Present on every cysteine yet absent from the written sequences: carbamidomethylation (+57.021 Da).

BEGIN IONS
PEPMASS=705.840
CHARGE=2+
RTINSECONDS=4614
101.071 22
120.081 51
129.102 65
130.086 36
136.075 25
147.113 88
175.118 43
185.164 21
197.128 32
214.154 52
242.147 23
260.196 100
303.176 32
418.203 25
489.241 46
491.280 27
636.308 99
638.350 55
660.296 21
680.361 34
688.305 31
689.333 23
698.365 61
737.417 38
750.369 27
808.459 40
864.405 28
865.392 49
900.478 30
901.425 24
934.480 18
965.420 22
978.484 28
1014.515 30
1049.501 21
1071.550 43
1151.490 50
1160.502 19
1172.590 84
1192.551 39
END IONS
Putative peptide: DGDDSIKSFADLK - 90%
Modifications: none
Molecular formula: C60H95N15O24
Bond coverage: 5 of 12
Measured neutral mass: 1409.665 Da
Fragment assignments: 147.113 y1, 260.196 y2, 680.361 y6, 808.459 y7, 965.420 b9, 1151.490 b11, 129.102 y1-18, 130.086 y1-17, 120.081 immonium F

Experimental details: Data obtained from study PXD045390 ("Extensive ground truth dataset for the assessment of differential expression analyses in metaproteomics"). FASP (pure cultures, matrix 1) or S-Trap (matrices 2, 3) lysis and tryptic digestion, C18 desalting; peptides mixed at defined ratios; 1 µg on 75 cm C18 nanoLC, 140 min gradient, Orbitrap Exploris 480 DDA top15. The digestion used trypsin. Instrument used: Orbitrap Exploris 480. Fragmentation used: HCD.